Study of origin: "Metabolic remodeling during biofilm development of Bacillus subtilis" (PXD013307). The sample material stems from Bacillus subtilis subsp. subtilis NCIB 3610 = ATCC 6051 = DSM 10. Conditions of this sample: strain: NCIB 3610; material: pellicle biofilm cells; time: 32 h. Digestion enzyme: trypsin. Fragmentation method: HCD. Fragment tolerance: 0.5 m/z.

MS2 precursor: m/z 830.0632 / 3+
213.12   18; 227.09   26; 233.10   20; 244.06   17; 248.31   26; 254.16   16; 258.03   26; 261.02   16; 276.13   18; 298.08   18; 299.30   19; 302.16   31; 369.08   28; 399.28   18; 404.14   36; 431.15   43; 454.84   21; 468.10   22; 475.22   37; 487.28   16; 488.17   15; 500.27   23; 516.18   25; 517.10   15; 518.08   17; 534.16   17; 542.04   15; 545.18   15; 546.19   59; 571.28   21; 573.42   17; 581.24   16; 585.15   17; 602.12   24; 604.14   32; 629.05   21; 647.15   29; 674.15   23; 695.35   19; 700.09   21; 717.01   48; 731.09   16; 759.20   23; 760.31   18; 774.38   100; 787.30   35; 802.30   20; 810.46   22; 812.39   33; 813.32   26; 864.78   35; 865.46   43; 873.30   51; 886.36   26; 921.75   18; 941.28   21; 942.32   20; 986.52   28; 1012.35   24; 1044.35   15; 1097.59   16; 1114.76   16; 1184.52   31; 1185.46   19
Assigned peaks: 468.10: y4, 581.24: y5, 695.35: y6, 810.46: y7, 941.28: y8, 1012.35: y9, 1184.52: y11, 864.78: y17(2+), 921.75: y18(2+), 534.16: b5, 647.15: b6, 774.38: b16(2+), 298.08: b3-H2O, 369.08: b4-H2O, 516.18: b5-H2O, 1185.46: y11 isotope
Candidate: EADAFILPGVGSFGDAMDNLGYTK
P(correct): 0.90
Other possibilities: n/a
Mods: none
Calculated mass: 2487.1628 Da
Precursor mass error: +2.0 ppm
Matched intensity: 28%
Source protein: Imidazole glycerol phosphate synthase subunit HisH (hisH, O34565)
Position in protein: 37-60
Neutral mass: 2487.168 Da